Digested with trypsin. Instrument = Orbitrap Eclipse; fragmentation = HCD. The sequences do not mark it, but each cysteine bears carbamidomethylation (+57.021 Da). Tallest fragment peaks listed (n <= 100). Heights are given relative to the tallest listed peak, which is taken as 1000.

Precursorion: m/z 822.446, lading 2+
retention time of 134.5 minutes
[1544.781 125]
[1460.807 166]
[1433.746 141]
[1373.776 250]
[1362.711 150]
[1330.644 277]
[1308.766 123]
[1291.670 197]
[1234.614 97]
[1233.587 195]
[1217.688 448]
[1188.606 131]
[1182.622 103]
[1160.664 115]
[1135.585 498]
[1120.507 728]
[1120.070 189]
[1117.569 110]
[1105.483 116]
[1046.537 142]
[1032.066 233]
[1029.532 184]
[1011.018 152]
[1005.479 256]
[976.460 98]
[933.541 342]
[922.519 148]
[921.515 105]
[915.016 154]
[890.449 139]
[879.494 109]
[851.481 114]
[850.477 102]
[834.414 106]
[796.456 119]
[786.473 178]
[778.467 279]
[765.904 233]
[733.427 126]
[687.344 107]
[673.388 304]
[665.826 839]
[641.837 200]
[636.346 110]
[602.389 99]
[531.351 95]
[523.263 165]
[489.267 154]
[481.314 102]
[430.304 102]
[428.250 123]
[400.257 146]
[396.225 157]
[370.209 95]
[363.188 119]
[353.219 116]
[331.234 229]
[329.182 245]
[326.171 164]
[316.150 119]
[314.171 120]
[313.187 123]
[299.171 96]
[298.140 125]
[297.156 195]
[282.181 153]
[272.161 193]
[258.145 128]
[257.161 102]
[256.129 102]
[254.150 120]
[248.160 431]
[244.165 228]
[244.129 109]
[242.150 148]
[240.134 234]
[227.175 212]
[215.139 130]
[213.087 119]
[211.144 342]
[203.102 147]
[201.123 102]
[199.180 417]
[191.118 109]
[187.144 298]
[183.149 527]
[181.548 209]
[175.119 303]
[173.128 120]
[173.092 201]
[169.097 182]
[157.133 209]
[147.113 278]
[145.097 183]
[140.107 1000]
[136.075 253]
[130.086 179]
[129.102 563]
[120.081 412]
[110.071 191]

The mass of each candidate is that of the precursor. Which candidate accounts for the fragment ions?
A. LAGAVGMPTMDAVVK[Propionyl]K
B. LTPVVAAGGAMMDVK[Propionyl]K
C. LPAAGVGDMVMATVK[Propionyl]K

C

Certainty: 90%
Explained peaks: 147.113 = y1, 331.234 = y2, 430.304 = y3, 531.351 = y4, 602.389 = y5, 733.427 = y6, 1135.585 = y10, 1291.670 = y12, 1362.711 = y13, 1433.746 = y14, 765.904 = y15^2, 211.144 = b2, 282.181 = b3, 353.219 = b4, 129.102 = y1-18, 130.086 = y1-17, 1117.569 = y10-18, 183.149 = a2